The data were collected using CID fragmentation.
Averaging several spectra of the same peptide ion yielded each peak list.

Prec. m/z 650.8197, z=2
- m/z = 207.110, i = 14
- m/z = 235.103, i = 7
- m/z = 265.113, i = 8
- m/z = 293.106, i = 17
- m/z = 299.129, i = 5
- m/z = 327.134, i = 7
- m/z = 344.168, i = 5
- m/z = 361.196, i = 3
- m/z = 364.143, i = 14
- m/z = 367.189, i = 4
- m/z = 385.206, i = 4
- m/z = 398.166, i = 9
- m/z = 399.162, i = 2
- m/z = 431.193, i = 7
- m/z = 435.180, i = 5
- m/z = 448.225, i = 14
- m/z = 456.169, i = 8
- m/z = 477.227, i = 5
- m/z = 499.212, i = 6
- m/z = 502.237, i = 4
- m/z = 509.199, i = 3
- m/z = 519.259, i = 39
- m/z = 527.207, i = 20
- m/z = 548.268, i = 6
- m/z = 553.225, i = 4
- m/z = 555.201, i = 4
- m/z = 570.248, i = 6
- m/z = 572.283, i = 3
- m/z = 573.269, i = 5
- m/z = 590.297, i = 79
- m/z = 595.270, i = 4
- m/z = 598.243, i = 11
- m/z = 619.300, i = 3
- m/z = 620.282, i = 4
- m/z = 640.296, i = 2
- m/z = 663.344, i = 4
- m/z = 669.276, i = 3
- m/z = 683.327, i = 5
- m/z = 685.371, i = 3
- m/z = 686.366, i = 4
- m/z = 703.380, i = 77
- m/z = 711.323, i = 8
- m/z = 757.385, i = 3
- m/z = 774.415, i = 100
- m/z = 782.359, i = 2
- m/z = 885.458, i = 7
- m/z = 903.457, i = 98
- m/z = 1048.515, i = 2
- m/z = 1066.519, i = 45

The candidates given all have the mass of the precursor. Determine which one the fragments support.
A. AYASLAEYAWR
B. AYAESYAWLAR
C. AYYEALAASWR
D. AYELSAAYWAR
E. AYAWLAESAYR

Best fit: C
b and y ions matched: 3 for A, 3 for B, 14 for C, 4 for D and 2 for E.

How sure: 99%
Interpreted peaks:
  361.196 y(2)
  448.225 y(3)
  519.259 y(4)
  590.297 y(5)
  703.380 y(6)
  774.415 y(7)
  903.457 y(8)
  1066.519 y(9)
  235.103 b(2)
  398.166 b(3)
  527.207 b(4)
  598.243 b(5)
  711.323 b(6)
  782.359 b(7)
  344.168 y(2)-NH3
  431.193 y(3)-NH3
  502.237 y(4)-NH3
  572.283 y(5)-H2O
  573.269 y(5)-NH3
  685.371 y(6)-H2O
  757.385 y(7)-NH3
  1048.515 y(9)-H2O
  509.199 b(4)-H2O
  207.110 a(2)
  499.212 a(4)
  570.248 a(5)
  683.327 a(6)
  265.113 int YE-CO
  293.106 int YE
  327.134 int YY
  364.143 int YEA
  385.206 int EALA
  456.169 int YYE
  477.227 int YEAL
  399.162 b(3) 13C